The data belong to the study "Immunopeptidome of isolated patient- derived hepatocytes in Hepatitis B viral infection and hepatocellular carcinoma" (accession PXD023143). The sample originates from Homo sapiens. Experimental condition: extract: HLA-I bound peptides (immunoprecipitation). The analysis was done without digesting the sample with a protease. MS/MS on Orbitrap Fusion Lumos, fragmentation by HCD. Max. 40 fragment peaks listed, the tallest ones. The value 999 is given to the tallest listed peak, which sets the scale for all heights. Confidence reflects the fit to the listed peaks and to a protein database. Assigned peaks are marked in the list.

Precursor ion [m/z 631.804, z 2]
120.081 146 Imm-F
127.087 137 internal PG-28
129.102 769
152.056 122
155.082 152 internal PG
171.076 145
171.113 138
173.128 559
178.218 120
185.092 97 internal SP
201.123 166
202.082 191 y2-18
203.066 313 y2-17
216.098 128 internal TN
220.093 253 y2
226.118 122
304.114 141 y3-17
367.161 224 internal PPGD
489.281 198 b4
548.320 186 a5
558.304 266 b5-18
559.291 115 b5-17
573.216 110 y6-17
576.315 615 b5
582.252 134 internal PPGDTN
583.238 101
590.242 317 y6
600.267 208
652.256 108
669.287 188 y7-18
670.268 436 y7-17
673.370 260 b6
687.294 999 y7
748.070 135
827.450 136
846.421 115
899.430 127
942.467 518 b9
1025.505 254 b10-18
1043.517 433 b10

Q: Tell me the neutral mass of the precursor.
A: That works out to 1261.593 Da: (m/z − 1.00728) × 2.

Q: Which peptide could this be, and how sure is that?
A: KVNFSPPGDTNS
How sure: 99%

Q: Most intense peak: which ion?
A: The peak at m/z 687.294 belongs to y7, i.e. the last 7 residues (PPGDTNS), charge 1+.

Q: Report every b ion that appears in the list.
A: b4, b5, b6, b9 and b10.

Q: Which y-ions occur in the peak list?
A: y2, y6 and y7.

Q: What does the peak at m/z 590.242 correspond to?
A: The ion at m/z 590.242 is y6, corresponding to the last 6 residues (PGDTNS), charge 1+.